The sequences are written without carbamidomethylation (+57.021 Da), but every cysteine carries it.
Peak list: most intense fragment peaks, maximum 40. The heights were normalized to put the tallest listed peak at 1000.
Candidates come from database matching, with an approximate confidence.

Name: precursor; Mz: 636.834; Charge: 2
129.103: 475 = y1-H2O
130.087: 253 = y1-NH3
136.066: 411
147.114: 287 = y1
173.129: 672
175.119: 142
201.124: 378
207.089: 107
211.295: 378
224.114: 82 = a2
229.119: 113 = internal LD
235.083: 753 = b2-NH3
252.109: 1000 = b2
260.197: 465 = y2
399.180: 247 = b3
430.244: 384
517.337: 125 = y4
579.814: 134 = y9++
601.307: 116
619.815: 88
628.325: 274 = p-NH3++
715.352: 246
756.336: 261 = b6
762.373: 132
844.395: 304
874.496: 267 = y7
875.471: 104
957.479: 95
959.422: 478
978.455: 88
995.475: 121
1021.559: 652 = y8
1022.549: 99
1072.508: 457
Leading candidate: NHFELDKEIK - 99%
Calculated mass: 1271.6510 Da
Bonds covered: 6 of 9
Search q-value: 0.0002
Protein match: Sugar ABC transporter, periplasmic sugar-binding protein (BruAb1_0230, Q57FE7)
Position in protein: 71-80
Taxon: Brucella abortus
Measured neutral mass: 1271.653 Da
Order not shown by the fragments: E4-D6, K7-E8
Likely co-fragmented peptide: SILDENGNPGTR (2+, m/z 636.81): y1 175.119 | b2 201.124 | y4 430.244 | y6 601.307 | y7 715.352 | y8 844.395 | y9 959.422 | y10 1072.508

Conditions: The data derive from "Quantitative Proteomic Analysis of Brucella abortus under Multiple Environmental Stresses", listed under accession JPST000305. The biological material was derived from Brucella abortus. The sample: strain: 104-M; material: cells. Protein cleavage by trypsin. For these measurements the instrument was Q Exactive.